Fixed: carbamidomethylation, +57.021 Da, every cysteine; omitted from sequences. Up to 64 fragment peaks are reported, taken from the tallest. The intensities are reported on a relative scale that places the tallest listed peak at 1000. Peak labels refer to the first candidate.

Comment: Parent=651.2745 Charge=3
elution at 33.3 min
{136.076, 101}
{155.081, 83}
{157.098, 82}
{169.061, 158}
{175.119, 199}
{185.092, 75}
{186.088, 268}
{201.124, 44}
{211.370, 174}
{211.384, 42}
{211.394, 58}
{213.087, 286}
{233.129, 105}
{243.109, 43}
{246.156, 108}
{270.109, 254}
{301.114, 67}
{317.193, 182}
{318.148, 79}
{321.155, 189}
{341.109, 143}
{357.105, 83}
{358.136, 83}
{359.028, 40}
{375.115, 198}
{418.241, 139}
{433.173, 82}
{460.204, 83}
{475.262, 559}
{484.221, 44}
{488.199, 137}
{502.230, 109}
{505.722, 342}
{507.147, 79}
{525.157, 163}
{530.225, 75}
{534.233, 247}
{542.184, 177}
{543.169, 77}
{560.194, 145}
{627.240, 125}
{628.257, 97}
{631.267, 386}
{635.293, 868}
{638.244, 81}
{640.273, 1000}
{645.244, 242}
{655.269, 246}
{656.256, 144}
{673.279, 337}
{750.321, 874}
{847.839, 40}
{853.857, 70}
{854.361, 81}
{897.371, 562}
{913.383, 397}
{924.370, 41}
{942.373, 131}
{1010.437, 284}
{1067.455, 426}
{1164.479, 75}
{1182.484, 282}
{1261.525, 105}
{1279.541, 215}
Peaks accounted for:
  136.076 immonium Y
  155.081 int. GP
  169.061 b_2-NH3
  175.119 y_1
  185.092 int. PD-CO
  186.088 b_2
  213.087 int. PD
  243.109 b_3
  246.156 y_2
  270.109 int. PDG
  301.114 int. QGD
  317.193 y_3
  318.148 y_6++
  341.109 b_4-NH3
  358.136 b_4
  375.115 int. GDSD
  418.241 y_4
  433.173 int. DGPY
  475.262 y_5
  505.722 y_9++
  530.225 int. PDGPY
  534.233 y_10++
  542.184 b_6-H2O
  543.169 b_6-NH3
  560.194 b_6
  631.267 y_12-H2O++
  635.293 y_6
  640.273 y_12++
  655.269 b_7-H2O
  656.256 b_7-NH3
  673.279 b_7
  750.321 y_7
  913.383 y_8
  924.370 b_10-H2O
  942.373 b_10
  1010.437 y_9
  1067.455 y_10
  1164.479 y_11-H2O
  1182.484 y_11
  1261.525 y_12-H2O
  1279.541 y_12
Best candidate: GQGDSDIPDGPYDCGTAAR (confidence 99%)
Elemental formula: C78H118N24O33S
Calculated monoisotopic mass: 1950.8014 Da
Error: +0.1 ppm
Explained intensity: 79%
Protein match: Sll1305 protein (sll1305, P73598)
Position in protein: 70-88
Species: Synechocystis sp.
Precursor neutral mass: 1950.802 Da
Order not shown by the fragments: G1-Q2, S5-D6

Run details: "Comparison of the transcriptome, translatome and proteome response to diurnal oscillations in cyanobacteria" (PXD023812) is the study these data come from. The sample was taken from Synechocystis sp. PCC 6803 substr. GT-I. Peptides were produced with trypsin as the protease. Fragmentation was carried out by HCD, with Q Exactive HF as the instrument.